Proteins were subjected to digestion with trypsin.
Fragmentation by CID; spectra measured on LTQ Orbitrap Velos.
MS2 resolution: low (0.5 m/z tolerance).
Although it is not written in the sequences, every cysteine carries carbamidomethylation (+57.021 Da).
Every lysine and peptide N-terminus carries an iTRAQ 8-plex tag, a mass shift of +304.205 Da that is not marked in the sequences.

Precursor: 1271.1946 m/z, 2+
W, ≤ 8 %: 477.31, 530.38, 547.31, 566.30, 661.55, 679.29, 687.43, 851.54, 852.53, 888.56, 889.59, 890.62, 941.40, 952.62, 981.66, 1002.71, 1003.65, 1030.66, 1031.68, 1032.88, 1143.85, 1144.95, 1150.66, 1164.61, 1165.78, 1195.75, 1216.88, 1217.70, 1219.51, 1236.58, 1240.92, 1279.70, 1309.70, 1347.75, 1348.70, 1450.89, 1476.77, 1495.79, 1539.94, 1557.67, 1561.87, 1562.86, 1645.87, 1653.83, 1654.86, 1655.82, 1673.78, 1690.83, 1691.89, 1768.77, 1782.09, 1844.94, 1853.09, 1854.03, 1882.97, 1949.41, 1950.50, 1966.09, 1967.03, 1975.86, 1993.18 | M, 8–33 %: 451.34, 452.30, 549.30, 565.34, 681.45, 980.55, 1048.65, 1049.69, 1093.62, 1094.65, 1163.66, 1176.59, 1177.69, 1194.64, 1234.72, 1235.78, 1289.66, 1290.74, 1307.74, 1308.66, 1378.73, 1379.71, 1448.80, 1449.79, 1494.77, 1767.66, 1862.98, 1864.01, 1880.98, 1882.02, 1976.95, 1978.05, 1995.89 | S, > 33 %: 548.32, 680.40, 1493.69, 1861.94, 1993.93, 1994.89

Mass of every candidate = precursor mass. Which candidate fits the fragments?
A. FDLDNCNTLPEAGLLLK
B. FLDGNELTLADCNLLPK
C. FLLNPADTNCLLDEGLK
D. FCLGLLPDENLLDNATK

(B)
Looking at matched b and y ions, we get 7 for A, 27 for B, 10 for C and 4 for D.

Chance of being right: 99%
Annotation: 451.34 -> y1; 548.32 -> y2; 661.55 -> y3; 888.56 -> y5; 1048.65 -> y6; 1163.66 -> y7; 1234.72 -> y8; 1347.75 -> y9; 1448.80 -> y10; 1561.87 -> y11; 1861.94 -> y14; 1976.95 -> y15; 452.30 -> b1; 565.34 -> b2; 680.40 -> b3; 851.54 -> b5; 980.55 -> b6; 1093.62 -> b7; 1194.64 -> b8; 1307.74 -> b9; 1378.73 -> b10; 1493.69 -> b11; 1653.83 -> b12; 1880.98 -> b14; 1993.93 -> b15; 530.38 -> y2-18; 1030.66 -> y6-18; 1031.68 -> y6-17; 1673.78 -> y12-17; 1844.94 -> y14-17; 547.31 -> b2-18; 1176.59 -> b8-18; 1289.66 -> b9-18; 1476.77 -> b11-17; 952.62 -> a6; 1279.70 -> a9; 1966.09 -> a15; 549.30 -> y2+i; 566.30 -> b2+i; 681.45 -> b3+i; 852.53 -> b5+i; 981.66 -> b6+i; 1049.69 -> y6+i; 1094.65 -> b7+i; 1164.61 -> y7+i; 1177.69 -> b8-18+i; 1195.75 -> b8+i; 1235.78 -> y8+i; 1308.66 -> b9+i; 1348.70 -> y9+i; 1379.71 -> b10+i; 1449.79 -> y10+i; 1494.77 -> b11+i; 1654.86 -> b12+i; 1862.98 -> y14+i; 1882.02 -> b14+i; 1978.05 -> y15+i; 1994.89 -> b15+i